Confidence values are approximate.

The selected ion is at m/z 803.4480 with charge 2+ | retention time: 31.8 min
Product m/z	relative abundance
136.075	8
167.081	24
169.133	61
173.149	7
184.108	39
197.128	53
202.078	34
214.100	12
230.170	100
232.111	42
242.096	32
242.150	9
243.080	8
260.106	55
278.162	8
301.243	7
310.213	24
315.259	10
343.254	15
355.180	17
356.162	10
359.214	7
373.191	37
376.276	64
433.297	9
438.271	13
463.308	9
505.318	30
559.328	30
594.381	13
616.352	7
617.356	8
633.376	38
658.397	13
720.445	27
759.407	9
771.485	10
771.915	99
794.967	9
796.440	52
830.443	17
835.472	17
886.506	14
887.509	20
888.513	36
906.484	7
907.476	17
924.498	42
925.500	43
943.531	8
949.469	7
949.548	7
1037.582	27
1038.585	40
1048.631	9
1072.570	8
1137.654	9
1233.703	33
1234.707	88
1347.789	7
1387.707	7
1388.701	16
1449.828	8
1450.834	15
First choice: QMLPVIQYQEK[TMT6plex]
Conf.: 0.99
Also possible: n/a
PTMs: a TMT 6/10/11-plex tag on K11
Chemical formula: C70[13C]4H121N16[15N]O20S
Error: +1.0 ppm
Share of listed intensity explained: 46%
Backbone bonds with an ion: 8 of 10
Residues whose order the peaks leave open: Q1-M2, P4-V5
Peak assignments:
y1: 376.276
y2: 505.318
y3: 633.376
y4: 796.440
y5: 924.498
y6: 1037.582
y8: 1233.703
y8^2: 617.356
b2: 260.106
b3: 373.191
y3-NH3: 616.352
y5-H2O: 906.484
y5-NH3: 907.476
b2-H2O: 242.096
b2-NH3: 243.080
b3-H2O: 355.180
b3-NH3: 356.162
a2: 232.111
LPV internal: 310.213
PVIQ internal: 438.271
immonium Y: 136.075
tag ion: 230.170
y5 13C: 925.500

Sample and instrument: The analysed material came from Chryseobacterium sp. P567. Conditions of this sample: strain: WX1; material: cells; time: 24 h; medium: doxycycline degradation medium. Protease used: trypsin. Tandem mass spectra were obtained on Orbitrap Exploris 480 by means of HCD fragmentation.